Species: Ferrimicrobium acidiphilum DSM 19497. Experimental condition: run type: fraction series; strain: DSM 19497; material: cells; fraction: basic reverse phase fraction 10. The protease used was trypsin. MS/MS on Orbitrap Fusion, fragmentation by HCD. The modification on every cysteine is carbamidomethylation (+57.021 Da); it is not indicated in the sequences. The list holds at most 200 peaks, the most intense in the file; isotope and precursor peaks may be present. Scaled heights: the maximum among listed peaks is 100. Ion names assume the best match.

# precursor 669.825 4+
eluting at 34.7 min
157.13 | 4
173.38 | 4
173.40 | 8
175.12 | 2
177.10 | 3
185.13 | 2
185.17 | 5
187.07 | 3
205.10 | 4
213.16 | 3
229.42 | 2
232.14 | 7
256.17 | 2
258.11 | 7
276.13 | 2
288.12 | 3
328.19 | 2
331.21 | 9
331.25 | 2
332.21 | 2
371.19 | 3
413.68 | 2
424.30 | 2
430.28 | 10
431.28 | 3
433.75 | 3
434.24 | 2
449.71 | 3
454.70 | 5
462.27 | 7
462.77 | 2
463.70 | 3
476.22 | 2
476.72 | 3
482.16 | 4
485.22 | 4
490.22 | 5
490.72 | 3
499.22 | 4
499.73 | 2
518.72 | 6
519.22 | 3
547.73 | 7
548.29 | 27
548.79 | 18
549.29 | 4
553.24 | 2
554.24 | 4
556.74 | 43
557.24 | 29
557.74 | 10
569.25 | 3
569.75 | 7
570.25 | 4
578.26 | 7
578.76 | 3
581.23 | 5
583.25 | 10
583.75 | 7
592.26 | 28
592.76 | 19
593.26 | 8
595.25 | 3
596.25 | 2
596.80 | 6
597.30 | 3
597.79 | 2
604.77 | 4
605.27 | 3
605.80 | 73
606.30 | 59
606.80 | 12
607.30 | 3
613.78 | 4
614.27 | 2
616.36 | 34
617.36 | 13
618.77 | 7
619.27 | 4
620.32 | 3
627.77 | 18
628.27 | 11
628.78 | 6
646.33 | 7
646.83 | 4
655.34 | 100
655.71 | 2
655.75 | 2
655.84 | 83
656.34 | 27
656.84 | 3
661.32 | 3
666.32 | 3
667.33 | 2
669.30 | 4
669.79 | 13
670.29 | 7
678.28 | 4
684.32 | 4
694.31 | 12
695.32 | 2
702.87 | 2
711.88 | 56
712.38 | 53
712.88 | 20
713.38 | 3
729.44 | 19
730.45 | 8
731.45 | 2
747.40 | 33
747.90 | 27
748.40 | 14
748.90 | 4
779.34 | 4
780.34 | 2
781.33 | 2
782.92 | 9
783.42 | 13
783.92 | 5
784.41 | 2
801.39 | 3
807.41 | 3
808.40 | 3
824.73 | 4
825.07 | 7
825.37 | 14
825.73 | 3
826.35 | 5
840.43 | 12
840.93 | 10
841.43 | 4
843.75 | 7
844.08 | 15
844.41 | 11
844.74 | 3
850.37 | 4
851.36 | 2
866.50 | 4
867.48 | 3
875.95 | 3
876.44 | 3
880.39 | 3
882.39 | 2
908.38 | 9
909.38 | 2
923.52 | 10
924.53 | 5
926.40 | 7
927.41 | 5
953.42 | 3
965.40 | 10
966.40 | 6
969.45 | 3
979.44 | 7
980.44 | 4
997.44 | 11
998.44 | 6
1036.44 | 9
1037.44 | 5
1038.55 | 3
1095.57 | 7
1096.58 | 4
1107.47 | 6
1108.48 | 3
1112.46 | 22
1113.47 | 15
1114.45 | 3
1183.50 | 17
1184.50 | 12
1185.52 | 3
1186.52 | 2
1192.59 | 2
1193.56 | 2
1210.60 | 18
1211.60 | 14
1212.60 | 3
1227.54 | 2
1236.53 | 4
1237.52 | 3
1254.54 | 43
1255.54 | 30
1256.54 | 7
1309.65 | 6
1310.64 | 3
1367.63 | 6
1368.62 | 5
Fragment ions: y1 at 175.12, y2 at 232.14, y3 at 331.21, y4 at 430.28, y5 at 616.36, y6 at 729.44, y7 at 866.50, y7^2 at 433.75, y8 at 923.52, y8^2 at 462.27, y9 at 1038.55, y10 at 1095.57, y10^2 at 548.29, y11 at 1210.60, y11^2 at 605.80, y12^2 at 655.34, y13^2 at 711.88, y14^2 at 747.40, y15^2 at 782.92, y16^2 at 840.43, y17^2 at 875.95, y23^3 at 824.73, y24^3 at 843.75, b2 at 205.10, b3 at 276.13, b8 at 926.40, b8^2 at 463.70, b9 at 997.44, b9^2 at 499.22, b10 at 1112.46, b10^2 at 556.74, b11 at 1183.50, b11^2 at 592.26, b12 at 1254.54, b12^2 at 627.77, b13 at 1367.63, b13^2 at 684.32, y11-H2O at 1192.59, y11-H2O^2 at 596.80, y12-H2O^2 at 646.33, y13-H2O^2 at 702.87, b8-H2O^2 at 454.70, b9-H2O^2 at 490.22, b10-H2O^2 at 547.73, b11-H2O^2 at 583.25, b12-H2O at 1236.53, b12-H2O^2 at 618.77, a2 at 177.10, int(AL-CO) at 157.13, int(AL) at 185.13, int(LV-CO) at 185.17, int(AD) at 187.07, int(LV) at 213.16, int(AAL) at 256.17, int(ADA) at 258.11, int(DTA) at 288.12, int(LVD) at 328.19, y3 iso1 at 332.21, y4 iso1 at 431.28, y8^2 iso1 at 462.77, b9-H2O^2 iso1 at 490.72, b9^2 iso1 at 499.73, y10^2 iso1 at 548.79, y10^2 iso2 at 549.29, b10^2 iso1 at 557.24, b10^2 iso2 at 557.74, b11-H2O^2 iso1 at 583.75, b11^2 iso1 at 592.76, b11^2 iso2 at 593.26, y11^2 iso1 at 606.30, y11^2 iso2 at 606.80, y11^2 iso3 at 607.30, y5 iso1 at 617.36, b12-H2O^2 iso1 at 619.27, b12^2 iso1 at 628.27, b12^2 iso2 at 628.78, y12-H2O^2 iso1 at 646.83, y12^2 iso1 at 655.84, y12^2 iso2 at 656.34, y12^2 iso3 at 656.84, y13^2 iso1 at 712.38, y13^2 iso2 at 712.88, y13^2 iso3 at 713.38, y6 iso1 at 730.45, y6 iso2 at 731.45, y14^2 iso1 at 747.90, y14^2 iso2 at 748.40, y14^2 iso3 at 748.90, y15^2 iso1 at 783.42, y15^2 iso2 at 783.92, y15^2 iso3 at 784.41, y16^2 iso1 at 840.93, y16^2 iso2 at 841.43, y24^3 iso1 at 844.08, y24^3 iso2 at 844.41, y24^3 iso3 at 844.74, y17^2 iso1 at 876.44, y8 iso1 at 924.53, b8 iso1 at 927.41, b9 iso1 at 998.44, y10 iso1 at 1096.58, b10 iso1 at 1113.47, b11 iso1 at 1184.50, y11 iso1 at 1211.60, y11 iso2 at 1212.60, b12-H2O iso1 at 1237.52, b12 iso1 at 1255.54, b12 iso2 at 1256.54, b13 iso1 at 1368.62
Putative peptide: FGADRYDTADAALVDGDGHIWVVGR - very strong, 99%
Molecular formula: C118H174N34O38
Calculated monoisotopic mass: 2675.2728 Da
Intensity explained: 82%
Cleavages seen: 20 of 24
Taxon: Ferrimicrobium acidiphilum
Neutral mass: 2675.271 Da
Residues the ladder does not order: D4-T8